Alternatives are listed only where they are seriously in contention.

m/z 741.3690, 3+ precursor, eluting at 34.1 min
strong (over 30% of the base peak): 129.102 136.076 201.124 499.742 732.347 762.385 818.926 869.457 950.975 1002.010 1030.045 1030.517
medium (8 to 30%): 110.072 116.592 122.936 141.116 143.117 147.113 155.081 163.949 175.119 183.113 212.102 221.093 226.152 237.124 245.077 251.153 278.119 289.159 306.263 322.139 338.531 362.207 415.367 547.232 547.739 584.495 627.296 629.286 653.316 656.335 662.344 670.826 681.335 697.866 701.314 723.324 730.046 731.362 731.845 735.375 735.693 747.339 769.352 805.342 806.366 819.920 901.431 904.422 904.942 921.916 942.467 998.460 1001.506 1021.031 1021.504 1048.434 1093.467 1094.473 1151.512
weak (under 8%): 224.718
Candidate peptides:
  YGTYTLENEHLNRLQSQR: 90%
Chemical formula: C95H148N30O32
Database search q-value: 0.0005
Protein's organism: Mus musculus
Measured neutral mass: 2221.085 Da
Peak identities: y14++ at 869.457, imm. Y at 136.076, y12++ at 762.385, y13++ at 818.926, y15++ at 950.975, y16++ M+1 at 1002.010, precursor-NH3+++ at 735.693, y16++ at 1001.506, y11++ at 697.866, y1 at 175.119, b2 at 221.093, b3 at 322.139, y15-NH3++ at 942.467, y17-NH3++ at 1021.504, imm. H at 110.072

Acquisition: The study's record names Homo sapiens and Mus musculus. Recorded for this sample: strain: C57BL/6; material: cerebellum; genotype: wild type; extract: whole tissue lysate (8 M urea); method: Orbitrap Exploris 480. The digesting enzyme was trypsin. Ions fragmented via HCD.